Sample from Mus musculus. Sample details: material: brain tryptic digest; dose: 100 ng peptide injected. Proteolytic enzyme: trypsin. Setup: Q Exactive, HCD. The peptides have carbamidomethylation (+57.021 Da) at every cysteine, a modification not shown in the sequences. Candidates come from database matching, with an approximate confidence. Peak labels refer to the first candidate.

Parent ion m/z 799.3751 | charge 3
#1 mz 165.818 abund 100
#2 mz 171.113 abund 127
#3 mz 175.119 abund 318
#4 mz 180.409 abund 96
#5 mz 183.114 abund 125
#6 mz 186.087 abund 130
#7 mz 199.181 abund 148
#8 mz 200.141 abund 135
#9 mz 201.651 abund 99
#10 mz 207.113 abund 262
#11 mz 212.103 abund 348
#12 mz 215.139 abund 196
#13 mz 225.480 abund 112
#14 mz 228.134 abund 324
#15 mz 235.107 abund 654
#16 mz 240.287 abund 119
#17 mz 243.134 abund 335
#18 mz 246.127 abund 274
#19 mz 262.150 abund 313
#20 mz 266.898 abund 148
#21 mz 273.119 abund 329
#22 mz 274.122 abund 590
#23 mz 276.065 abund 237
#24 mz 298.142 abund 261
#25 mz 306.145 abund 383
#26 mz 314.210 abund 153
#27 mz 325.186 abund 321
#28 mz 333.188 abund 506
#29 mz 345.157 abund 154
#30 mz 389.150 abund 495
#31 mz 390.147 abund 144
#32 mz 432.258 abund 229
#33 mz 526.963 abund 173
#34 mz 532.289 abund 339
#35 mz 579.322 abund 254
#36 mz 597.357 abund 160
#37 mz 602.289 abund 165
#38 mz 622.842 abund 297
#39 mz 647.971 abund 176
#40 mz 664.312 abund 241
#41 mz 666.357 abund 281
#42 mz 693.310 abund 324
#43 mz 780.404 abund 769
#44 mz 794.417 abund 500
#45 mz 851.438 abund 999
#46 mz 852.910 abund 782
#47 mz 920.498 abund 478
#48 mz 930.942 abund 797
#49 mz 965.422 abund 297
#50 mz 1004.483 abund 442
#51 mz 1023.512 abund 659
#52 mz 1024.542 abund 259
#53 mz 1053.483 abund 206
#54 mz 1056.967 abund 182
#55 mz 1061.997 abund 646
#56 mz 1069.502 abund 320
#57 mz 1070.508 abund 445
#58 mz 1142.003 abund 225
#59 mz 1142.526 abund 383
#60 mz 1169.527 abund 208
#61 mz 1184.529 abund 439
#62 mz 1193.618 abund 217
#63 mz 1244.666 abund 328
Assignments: 175.12 y1+ | 186.09 internal GQ | 207.11 internal SF-CO | 235.11 internal SF | 246.13 a2+ | 273.12 internal SGQ | 274.12 b2+ | 276.07 internal CD | 333.19 y3+ | 389.15 b3+ | 432.26 y4+ | 579.32 y5+ | 666.36 y6+ | 780.40 y7+ | 851.44 y8+ | 852.91 y16++ | 930.94 y18++ | 1004.48 y19++ | 1053.48 y20-NH3++ | 1062.00 y20++ | 1069.50 y10+ | 1142.00 y21++
Potential peptides:
- LCDFGVSGQLIDSMANSFVGTR with a sodium ion in place of a proton (+21.982 Da) (unlocalised) | probable, 90%